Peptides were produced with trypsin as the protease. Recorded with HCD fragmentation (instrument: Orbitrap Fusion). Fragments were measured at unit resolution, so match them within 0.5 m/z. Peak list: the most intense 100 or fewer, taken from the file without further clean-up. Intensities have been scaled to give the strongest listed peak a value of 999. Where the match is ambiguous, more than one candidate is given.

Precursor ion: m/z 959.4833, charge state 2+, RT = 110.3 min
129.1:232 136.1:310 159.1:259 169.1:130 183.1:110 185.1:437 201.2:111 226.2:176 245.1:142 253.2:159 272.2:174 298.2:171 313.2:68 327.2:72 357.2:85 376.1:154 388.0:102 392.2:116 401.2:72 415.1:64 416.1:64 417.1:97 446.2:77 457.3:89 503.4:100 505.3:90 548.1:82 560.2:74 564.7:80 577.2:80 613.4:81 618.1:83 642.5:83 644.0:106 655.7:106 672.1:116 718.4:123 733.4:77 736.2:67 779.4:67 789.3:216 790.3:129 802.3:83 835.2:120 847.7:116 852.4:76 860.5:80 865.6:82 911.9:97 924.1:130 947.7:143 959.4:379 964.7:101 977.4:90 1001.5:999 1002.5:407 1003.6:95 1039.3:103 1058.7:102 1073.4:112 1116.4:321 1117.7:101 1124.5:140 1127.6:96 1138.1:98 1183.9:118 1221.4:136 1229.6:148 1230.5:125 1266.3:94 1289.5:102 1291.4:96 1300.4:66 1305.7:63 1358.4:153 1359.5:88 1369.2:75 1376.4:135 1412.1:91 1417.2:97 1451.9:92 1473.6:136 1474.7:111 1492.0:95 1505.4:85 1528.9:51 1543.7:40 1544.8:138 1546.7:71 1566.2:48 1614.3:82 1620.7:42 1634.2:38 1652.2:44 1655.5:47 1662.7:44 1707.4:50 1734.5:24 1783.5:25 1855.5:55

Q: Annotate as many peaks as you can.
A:
  272.2 y2+
  401.2 y3+
  548.1 y4+
  718.4 y6+
  789.3 y7+
  1001.5 y9+
  1116.4 y10+
  1229.6 y11+
  1358.4 y12+
  1473.6 y13+
  1620.7 y14+
  185.1 b2+
  298.2 b3+
  560.2 b5+
  802.3 b7+
  790.3 y7+ 13C
  1002.5 y9+ 13C
  1230.5 y11+ 13C
  1359.5 y12+ 13C
  1474.7 y13+ 13C

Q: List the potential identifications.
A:
1) LALFDEIDPDAGLFEPR, 0.99

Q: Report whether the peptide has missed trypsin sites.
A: Zero missed sites.